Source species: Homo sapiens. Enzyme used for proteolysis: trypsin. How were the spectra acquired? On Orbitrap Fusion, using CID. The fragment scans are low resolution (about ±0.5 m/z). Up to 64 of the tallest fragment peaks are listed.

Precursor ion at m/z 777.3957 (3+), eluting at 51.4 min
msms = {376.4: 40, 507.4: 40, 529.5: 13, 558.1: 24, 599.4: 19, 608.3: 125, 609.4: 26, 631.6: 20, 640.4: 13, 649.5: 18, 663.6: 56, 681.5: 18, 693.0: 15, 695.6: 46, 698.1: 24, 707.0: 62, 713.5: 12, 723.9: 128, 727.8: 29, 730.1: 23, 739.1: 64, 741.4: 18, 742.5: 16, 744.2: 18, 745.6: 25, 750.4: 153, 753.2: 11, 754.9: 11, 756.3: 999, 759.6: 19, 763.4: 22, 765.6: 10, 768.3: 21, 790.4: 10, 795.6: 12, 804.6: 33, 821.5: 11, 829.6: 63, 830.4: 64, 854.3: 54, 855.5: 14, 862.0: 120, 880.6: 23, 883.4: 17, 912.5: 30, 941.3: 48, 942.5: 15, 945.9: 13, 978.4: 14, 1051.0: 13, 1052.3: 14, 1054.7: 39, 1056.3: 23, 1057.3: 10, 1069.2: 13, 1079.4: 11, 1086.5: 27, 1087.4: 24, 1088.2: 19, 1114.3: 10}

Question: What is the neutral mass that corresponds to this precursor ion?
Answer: 2329.165 Da, calculated as (m/z − 1.00728) × 3.

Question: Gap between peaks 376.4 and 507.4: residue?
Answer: The difference is 131.0, which corresponds to methionine (M), residue mass 131.0.

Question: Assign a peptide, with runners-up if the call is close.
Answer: [+229.1629]-GRPMVISSGM[+15.9949]QSMDTMK[+229.1629]
Assignment confidence: very likely, 95%
Close rivals: [+229.1629]-GRPM[+15.9949]VISSGMQSMDTMK[+229.1629] [long shot, 5%]
The doubt is over which residue is modified.

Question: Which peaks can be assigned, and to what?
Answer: 608.3 is y3, 862.0 is b14++, 739.1 is b12++, 830.4 is y13++, 854.3 is y5, 695.6 is b11++, 376.4 is y1, 507.4 is y2, 804.6 is b13++, 912.5 is b15++, 609.4 is y3 isotope, 558.1 is b9++, 631.6 is b10++